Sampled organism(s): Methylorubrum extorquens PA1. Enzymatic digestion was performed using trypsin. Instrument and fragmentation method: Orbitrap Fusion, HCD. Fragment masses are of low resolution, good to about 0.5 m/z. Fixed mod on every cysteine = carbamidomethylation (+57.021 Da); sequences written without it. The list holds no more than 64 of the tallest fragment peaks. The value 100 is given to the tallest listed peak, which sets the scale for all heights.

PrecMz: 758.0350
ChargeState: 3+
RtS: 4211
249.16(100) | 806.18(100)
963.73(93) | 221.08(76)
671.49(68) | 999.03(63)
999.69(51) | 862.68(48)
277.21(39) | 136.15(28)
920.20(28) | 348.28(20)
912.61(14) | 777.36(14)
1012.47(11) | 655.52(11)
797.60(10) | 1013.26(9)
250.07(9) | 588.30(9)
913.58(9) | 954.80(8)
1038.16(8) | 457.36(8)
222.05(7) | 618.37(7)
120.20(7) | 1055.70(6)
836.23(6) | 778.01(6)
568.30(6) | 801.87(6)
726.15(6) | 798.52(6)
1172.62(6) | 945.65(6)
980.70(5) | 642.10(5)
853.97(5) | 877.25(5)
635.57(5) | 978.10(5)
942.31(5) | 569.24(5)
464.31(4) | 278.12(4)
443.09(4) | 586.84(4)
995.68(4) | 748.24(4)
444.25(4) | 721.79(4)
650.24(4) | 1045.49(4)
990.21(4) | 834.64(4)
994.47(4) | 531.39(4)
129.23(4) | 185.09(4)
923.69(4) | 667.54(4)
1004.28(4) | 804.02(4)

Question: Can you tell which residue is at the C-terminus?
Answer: K (lysine).

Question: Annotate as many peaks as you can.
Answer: 457.36 y3 +YFK, 913.58 y7, 1172.62 y9 +QM, 586.84 y9++, 655.52 y10++ +H, 797.60 y13++ +VGQ, 912.61 y15++ +TE, 1012.47 y17++ +VT, 249.16 b2 +TF, 348.28 b3 +V, 990.21 b17++, 129.23 y1-H2O, 277.21 y2-NH3, 945.65 b9-H2O, 671.49 b12-H2O++, 221.08 a2, 120.20 imm F, 136.15 imm Y

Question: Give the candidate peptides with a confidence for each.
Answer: TFVTTEVGQHQMWAAQYFK (confidence 99%)

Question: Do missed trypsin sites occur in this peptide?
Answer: None.

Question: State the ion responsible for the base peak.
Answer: m/z 249.16 is assigned as b2, that is, the first 2 residues (TF), charge 1+.

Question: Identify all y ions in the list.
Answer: y3, y7, y9, y10, y13, y15 and y17.